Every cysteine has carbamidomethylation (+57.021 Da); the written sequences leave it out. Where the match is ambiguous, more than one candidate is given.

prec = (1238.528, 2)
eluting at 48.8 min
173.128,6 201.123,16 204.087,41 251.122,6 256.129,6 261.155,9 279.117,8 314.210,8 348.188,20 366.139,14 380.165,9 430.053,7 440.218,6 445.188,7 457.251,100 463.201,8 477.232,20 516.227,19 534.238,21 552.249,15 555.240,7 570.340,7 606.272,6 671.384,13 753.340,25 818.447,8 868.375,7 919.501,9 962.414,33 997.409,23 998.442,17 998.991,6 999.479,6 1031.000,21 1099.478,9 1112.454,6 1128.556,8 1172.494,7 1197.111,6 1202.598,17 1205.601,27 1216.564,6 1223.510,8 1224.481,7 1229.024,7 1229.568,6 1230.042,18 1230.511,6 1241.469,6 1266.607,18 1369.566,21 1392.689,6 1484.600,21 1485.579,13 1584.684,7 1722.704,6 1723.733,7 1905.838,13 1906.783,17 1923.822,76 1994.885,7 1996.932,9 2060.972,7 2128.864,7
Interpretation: MFTTAPDQVDKEDEDFQ(deam)ESNK with an M+1 precursor 90%
Mods: deamidation on Q17
Elemental formula: C104H155N25O43S
Backbone bonds with an ion: 15 of 20
Protein match: Ceruloplasmin (CP, P00450)
Residues: 599-619
Species: Homo sapiens
Stretches of unproven order: T4-A5, P6-V9, N20-K21
Assignments:
261.155,y2+
348.188,y3+
477.232,y4+
606.272,y5+
753.340,y6+
868.375,y7+
997.409,y8+
1112.454,y9+
1241.469,y10+
1369.566,y11+
1484.600,y12+
1923.822,y16+
962.414,y16++
1172.494,y20++
279.117,b2+
380.165,b3+
552.249,b5+
1722.704,b15+
1906.783,y16-NH3+
463.201,b4-H2O+
534.238,b5-H2O+
1216.564,b11-H2O+
251.122,a2+
1229.024,p-H2O++
555.240,internal PDQVD

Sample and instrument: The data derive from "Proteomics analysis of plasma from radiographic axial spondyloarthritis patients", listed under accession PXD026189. The analysed material came from Homo sapiens. Digestion: trypsin. Mass spectrometer: Q Exactive HF.